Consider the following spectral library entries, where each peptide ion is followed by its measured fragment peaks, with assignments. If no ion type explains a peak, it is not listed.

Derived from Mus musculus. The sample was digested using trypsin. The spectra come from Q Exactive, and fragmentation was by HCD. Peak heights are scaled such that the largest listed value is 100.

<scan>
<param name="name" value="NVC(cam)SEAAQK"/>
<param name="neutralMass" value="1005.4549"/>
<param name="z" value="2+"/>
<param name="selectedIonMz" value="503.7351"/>
<mass>72.0814 84.0450 84.0813 87.0557 101.0713 102.0553 129.1023 130.0863 133.0432 147.1128 186.1236 214.1185 257.1611 258.1450 275.1708 346.2099 374.1488 397.1802 417.2456 546.2928 633.3171 793.3486</mass>
<RelativeIntensity>37 18 20 8 13 14 34 9 12 24 100 20 7 8 7 6 4 4 6 3 12 31</RelativeIntensity>
<ann>"immonium V" "immonium E-H2O" "immonium K-NH3" "a1" "immonium Q" "immonium E" "y1-H2O" "y1-NH3" "immonium C(cam)" "y1" "a2" "b2" "y2-H2O" "y2-NH3" "y2" "y3" "b3" "y7 2+" "y4" "y5" "y6" "y7"</ann>
</scan>
Probability correct: 99%

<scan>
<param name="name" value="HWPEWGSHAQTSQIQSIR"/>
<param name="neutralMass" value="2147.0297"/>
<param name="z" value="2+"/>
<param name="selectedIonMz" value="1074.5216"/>
<mass>159.0912 175.1190 296.1496 324.1443 413.1827 503.2896 791.3936 864.4130 904.4445 912.9521 1005.9879 1043.5276 1060.5746 1066.0168 1131.6108 1412.7074 1598.8230 1599.8256 1807.8988 1824.8906 1825.8984</mass>
<RelativeIntensity>10 7 51 100 5 6 6 5 14 99 23 25 10 11 18 13 12 14 6 68 98</RelativeIntensity>
<ann>"immonium W" "y1" "a2" "b2" "internal WPE" "y4" "y14-NH3 2+" "y15 2+" "y16-NH3 2+" "y16 2+" "y17 2+" "y9-NH3" "y9" "parent-NH3 2+" "y10" "y13" "y14" "y14 isotope" "y16-NH3" "y16" "y16 isotope"</ann>
</scan>
Probability correct: 99%

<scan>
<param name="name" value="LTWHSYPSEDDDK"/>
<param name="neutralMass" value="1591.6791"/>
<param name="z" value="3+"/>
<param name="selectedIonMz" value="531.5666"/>
<mass>110.0714 129.1022 130.0861 136.0755 147.1130 159.0916 187.1440 189.0883 197.1290 215.1392 225.0984 262.1399 324.1451 377.1670 403.1639 492.1904 544.1880 587.7400 596.7421 657.2785 659.2187 708.2676 740.3079 770.3634 787.3034 805.3210 968.3833 1037.4139 1055.4274</mass>
<RelativeIntensity>56 65 53 100 85 18 49 12 23 81 21 72 48 26 58 28 36 24 54 24 21 63 31 25 37 82 27 23 28</RelativeIntensity>
<ann>"immonium H" "y1-H2O" "y1-NH3" "immonium Y" "y1" "immonium W" "a2" "y3 2+" "b2-H2O" "b2" "internal HS" "y2" "internal WH" "y3" "y7 2+" "y4" "internal PSEDD" "y10-H2O 2+" "y10 2+" "b11-H2O 2+" "internal PSEDDD" "y6" "y12 2+" "b6-H2O" "y7-H2O" "y7" "y8" "y9-H2O" "y9"</ann>
</scan>
Probability correct: 99%